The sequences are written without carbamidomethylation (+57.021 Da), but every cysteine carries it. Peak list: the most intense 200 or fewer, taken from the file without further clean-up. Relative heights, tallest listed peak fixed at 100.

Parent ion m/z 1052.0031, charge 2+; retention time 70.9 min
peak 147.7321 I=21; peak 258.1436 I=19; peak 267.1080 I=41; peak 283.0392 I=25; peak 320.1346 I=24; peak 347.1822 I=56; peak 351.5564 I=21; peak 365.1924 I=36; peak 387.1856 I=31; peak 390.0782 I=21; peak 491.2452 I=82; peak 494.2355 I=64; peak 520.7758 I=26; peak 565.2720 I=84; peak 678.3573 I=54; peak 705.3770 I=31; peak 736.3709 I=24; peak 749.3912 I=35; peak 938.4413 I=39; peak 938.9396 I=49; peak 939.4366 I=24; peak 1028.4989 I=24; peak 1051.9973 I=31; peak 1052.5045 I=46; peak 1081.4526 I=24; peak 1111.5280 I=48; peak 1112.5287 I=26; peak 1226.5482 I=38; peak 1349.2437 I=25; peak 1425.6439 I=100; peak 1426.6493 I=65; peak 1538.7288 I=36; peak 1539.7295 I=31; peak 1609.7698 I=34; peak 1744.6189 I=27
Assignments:
491.2452 → y4
705.3770 → y6
1111.5280 → y9
1226.5482 → y10
1425.6439 → y12
1538.7288 → y13
1609.7698 → y14
938.4413 → y16(2+)
365.1924 → b3
494.2355 → b4
565.2720 → b5
678.3573 → b6
749.3912 → b7
258.1436 → y2-H2O
387.1856 → y3-NH3
347.1822 → b3-H2O
1051.9973 → p(2+)
267.1080 → int(HE)
938.9396 → y16(2+) M+1
939.4366 → y16(2+) M+2
1052.5045 → p(2+) M+1
1112.5287 → y9 M+1
1426.6493 → y12 M+1
1539.7295 → y13 M+1
Best candidate: NIHEALAQDYQDTLSQEK - 99%
Calculated mass: 2101.9916 Da; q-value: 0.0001; Protein: IQ motif containing GTPase activating protein 2 (IQGAP2, A0A671TM12); Residues: 256-273

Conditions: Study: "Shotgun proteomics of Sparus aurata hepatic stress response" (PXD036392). This one is from Sparus aurata. Experimental condition: material: liver; trial: net handling; time: 45 days. Cleaved with trypsin. Data acquired on Q Exactive.